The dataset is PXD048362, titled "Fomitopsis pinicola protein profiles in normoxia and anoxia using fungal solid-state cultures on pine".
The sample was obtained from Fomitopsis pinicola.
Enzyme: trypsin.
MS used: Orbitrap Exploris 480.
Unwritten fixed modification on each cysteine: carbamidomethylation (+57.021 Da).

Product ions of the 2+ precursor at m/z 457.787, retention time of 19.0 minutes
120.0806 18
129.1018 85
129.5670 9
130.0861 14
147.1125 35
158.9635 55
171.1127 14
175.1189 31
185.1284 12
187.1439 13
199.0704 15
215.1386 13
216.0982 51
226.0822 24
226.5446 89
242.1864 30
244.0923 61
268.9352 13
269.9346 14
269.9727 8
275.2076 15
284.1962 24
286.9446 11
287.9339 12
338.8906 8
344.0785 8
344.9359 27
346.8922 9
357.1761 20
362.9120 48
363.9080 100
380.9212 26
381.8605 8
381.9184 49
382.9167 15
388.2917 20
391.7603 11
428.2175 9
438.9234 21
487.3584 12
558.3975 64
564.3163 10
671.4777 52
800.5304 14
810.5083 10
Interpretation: NEIAVLKK (high, 99%)
Modified residues: none
Calculated mass: 913.5597 Da
Intensity explained: 42%
Backbone bonds with an ion: 7 of 7
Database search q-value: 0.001
Measured neutral mass: 913.559 Da
Ions assigned: 147.1125 (y1), 275.2076 (y2), 388.2917 (y3), 487.3584 (y4), 558.3975 (y5), 671.4777 (y6), 800.5304 (y7), 244.0923 (b2), 357.1761 (b3), 428.2175 (b4), 129.1018 (y1-H2O), 130.0861 (y1-NH3), 391.7603 (y7-H2O++), 226.0822 (b2-H2O), 216.0982 (a2), 284.1962 (internal IAV)